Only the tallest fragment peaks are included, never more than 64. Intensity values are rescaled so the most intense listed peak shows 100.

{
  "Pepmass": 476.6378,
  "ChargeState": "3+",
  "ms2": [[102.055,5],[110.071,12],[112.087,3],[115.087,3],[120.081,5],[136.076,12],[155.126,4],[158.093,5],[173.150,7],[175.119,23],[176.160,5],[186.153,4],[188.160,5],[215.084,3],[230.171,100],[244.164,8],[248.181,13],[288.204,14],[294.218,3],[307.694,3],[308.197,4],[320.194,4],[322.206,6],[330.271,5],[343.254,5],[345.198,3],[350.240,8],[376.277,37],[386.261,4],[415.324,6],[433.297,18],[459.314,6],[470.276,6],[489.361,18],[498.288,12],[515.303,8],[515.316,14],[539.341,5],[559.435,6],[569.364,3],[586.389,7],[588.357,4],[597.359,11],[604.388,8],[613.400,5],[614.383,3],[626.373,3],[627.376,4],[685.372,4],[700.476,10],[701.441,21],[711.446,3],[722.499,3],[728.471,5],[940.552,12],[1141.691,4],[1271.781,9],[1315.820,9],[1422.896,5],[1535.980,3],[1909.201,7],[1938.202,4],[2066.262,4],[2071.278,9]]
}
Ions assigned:
376.28	y1 +K[+229.1629]
489.36	y2 +I
459.31	b2 +K[+229.1629]T
701.44	b4 +LE
470.28	b6^2 +TH
330.27	a1
102.06	immonium E
110.07	immonium H
230.17	cleaved tag
Match: K[+229.1629]TLETHIK[+229.1629]
Probability correct: 0.60

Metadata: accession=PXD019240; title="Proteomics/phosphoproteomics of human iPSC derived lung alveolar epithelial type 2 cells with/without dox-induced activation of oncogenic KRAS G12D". The sample derives from Homo sapiens. The sample: strain: iPSC line with NKX2-1 GFP and SFTPC tdTomato reporters; material: iPSC-derived alveolar epithelial type 2 cells; genotype: doxycycline-inducible KRAS G12D in AAVS1; extract: whole proteome; tmt mix: doxycycline vs vehicle. Protein digestion was performed with trypsin. The mass spectrometer used for acquisition was Q Exactive HF-X. These are deconvoluted peaks, so an ion of higher charge, the precursor included, can appear at its 1+ m/z.